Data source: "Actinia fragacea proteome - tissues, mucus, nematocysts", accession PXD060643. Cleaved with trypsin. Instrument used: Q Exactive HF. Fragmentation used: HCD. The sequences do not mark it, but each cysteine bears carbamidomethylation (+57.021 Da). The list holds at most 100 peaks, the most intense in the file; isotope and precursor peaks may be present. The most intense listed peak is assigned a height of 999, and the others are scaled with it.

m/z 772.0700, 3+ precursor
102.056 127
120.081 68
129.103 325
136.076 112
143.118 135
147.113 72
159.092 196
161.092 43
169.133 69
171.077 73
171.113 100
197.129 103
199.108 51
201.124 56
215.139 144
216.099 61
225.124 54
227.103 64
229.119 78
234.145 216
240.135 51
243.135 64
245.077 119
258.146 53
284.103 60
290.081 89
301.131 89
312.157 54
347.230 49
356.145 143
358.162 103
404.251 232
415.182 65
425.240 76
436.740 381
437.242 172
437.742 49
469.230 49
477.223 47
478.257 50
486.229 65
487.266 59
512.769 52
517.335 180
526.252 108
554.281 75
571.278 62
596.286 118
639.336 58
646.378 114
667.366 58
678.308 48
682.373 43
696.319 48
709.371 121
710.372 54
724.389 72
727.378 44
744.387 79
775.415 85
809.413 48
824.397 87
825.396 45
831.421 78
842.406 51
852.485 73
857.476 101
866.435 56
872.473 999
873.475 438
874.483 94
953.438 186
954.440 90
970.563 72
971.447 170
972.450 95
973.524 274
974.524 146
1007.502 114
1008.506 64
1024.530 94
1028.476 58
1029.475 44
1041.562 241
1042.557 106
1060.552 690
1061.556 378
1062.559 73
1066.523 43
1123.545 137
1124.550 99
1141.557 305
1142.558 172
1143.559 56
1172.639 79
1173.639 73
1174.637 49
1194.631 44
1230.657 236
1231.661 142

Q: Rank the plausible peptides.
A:
1. ECKPVIDELGISTPEELGISK | confident

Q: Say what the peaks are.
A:
102.056,a1
129.103,y1-H2O
143.118,int(LG-CO)
147.113,y1
169.133,int(PV-CO)
171.113,int(LG)
197.129,int(PV)
199.108,int(TP)
201.124,int(IS)
215.139,int(EL-CO)
225.124,int(EL-H2O)
227.103,int(PE)
229.119,int(ID)
234.145,y2
240.135,int(GIS-H2O)
243.135,int(EL)
245.077,int(DE)
258.146,int(GIS)
290.081,b2
347.230,y3
356.145,int(PEE)
358.162,int(IDE)
404.251,y4
415.182,int(DELG)
425.240,int(PVID)
436.740,y8++
437.242,y8++ isotope
437.742,y8++ 2nd isotope
469.230,int(PEEL)
477.223,b8-H2O++
478.257,y9-H2O++
486.229,b8++
487.266,y9++
517.335,y5
526.252,int(PEELG)
554.281,int(PVIDE)
571.278,b10++
596.286,b5-H2O
639.336,int(PEELGI)
646.378,y6
667.366,int(PVIDEL)
709.371,b6-H2O
710.372,b6-H2O isotope
727.378,b6
775.415,y7
824.397,b7-H2O
825.396,b7-H2O isotope
842.406,b7
872.473,y8
873.475,y8 isotope
874.483,y8 2nd isotope
953.438,b8-H2O
954.440,b8-H2O isotope
971.447,b8
972.450,b8 isotope
973.524,y9
974.524,y9 isotope
1060.552,y10
1061.556,y10 isotope
1062.559,y10 2nd isotope
1066.523,b9-H2O
1123.545,b10-H2O
1124.550,b10-H2O isotope
1141.557,b10
1142.558,b10 isotope
1143.559,b10 2nd isotope
1230.657,y12
1231.661,y12 isotope

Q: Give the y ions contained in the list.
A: y1, y2, y3, y4, y5, y6, y7, y8, y9, y10 and y12.

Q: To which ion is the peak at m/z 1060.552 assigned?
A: At m/z 1060.552 the ion is y10, which denotes the last 10 residues (STPEELGISK), charge 1+.

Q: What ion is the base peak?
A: At m/z 872.473 the ion is y8, which denotes the last 8 residues (PEELGISK), charge 1+.